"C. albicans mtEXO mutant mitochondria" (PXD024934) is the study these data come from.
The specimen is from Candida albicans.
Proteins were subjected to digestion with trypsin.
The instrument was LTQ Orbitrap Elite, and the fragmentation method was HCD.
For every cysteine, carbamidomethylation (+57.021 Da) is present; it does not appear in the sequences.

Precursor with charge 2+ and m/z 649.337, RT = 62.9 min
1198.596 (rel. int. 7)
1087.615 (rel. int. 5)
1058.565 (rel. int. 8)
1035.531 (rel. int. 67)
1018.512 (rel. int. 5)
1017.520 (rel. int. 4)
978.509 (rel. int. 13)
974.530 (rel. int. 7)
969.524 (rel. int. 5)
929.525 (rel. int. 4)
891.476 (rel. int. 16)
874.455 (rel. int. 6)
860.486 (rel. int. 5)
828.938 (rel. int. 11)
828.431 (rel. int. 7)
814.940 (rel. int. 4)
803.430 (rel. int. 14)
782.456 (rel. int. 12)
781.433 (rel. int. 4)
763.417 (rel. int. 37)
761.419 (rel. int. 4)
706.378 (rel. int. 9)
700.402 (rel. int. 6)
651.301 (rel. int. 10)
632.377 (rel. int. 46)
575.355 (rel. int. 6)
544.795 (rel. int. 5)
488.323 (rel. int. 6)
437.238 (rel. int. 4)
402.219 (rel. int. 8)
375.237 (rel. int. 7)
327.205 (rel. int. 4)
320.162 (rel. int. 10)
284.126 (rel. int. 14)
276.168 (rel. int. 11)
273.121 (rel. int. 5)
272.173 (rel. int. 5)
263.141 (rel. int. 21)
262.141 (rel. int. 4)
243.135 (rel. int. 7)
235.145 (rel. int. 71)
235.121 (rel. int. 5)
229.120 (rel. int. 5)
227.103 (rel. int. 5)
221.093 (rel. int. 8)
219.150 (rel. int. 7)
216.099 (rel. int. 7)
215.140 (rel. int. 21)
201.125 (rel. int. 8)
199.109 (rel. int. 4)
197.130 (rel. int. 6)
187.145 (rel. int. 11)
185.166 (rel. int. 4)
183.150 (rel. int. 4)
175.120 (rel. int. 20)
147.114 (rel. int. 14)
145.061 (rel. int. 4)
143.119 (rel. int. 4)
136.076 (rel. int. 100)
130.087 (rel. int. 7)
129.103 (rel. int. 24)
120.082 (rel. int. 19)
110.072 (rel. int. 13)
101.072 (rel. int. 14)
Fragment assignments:
ion	m/z
y1	175.12
y2	276.17
y3	375.24
y4	488.32
y5	575.36
y6	632.38
y7	763.42
y8	891.48
y9	978.51
y10	1035.53
y11	1198.60
b2	263.14
b3	320.16
y8-NH3	874.46
y8-H2O²⁺	437.24
y10-H2O	1017.52
y10-NH3	1018.51
a2	235.15
GS internal	145.06
SL internal	201.13
SQ internal	216.10
YG internal	221.09
GSQ internal	273.12
imm Q	101.07
imm Y	136.08
Proposed sequence: VYGSQMGSLVTR (0.99)
Mods: none
Share of listed intensity explained: 61%
Bonds covered: 11 of 11
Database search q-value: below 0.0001
Protein: Hsp70 family chaperone (LHS1, A0A1D8PGU0)
Location: 68-79
Protein's organism: Candida albicans
Precursor neutral mass: 1296.659 Da
Stretches of unproven order: none